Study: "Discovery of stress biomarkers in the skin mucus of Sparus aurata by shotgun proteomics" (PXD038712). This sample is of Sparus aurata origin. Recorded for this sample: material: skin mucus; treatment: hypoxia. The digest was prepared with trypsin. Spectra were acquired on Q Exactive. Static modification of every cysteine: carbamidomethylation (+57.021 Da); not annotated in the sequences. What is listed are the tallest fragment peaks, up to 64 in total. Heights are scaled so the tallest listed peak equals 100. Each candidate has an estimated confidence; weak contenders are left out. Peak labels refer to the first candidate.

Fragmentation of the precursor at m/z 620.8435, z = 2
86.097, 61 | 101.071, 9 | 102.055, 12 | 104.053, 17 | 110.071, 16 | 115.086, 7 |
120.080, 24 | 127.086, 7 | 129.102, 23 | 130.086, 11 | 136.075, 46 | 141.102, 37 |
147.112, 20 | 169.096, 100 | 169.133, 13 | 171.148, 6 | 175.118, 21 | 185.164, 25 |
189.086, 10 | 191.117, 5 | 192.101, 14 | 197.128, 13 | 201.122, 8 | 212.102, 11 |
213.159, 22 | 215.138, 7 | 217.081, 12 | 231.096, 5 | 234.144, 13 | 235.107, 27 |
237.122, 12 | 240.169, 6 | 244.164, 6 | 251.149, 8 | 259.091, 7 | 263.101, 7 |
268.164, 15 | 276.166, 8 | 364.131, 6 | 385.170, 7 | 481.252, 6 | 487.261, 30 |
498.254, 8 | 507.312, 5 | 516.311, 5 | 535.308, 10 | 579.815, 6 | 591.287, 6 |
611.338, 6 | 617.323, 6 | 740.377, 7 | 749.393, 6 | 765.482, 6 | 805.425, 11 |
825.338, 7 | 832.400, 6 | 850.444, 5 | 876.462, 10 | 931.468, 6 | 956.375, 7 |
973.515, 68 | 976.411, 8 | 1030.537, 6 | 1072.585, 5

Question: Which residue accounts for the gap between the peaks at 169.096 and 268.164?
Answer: Observed 99.068, residue mass 99.068, matched to valine (V).

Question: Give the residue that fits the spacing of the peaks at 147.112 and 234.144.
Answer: The spacing comes out at 87.032. That corresponds to serine (S), residue mass 87.032.

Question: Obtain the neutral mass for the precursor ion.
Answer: Evaluating 2 × (m/z − 1.00728) gives 1239.672 Da.

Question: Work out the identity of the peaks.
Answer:
147.112,y1 +K
234.144,y2 +S
805.425,y7
876.462,y8 +A
973.515,y9 +P
487.261,y9^2
1072.585,y10 +V
169.096,b2 +AP
268.164,b3 +V
129.102,y1-H2O
130.086,y1-NH3
141.102,a2
240.169,a3
169.133,int(PV-CO)
189.086,int(SE-CO)
197.128,int(PV)
217.081,int(SE)
385.170,int(PASE)
498.254,int(PASEL)
611.338,int(PASELL)
86.097,imm L/I
102.055,imm E

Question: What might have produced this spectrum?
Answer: APVPASELLESK (prob. 99%)

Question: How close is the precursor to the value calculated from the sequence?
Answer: The error is +1.1 ppm relative to the theoretical m/z of 620.8428.

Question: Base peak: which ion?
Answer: That's b2 at m/z 169.096, in other words the first 2 residues (AP), charge 1+.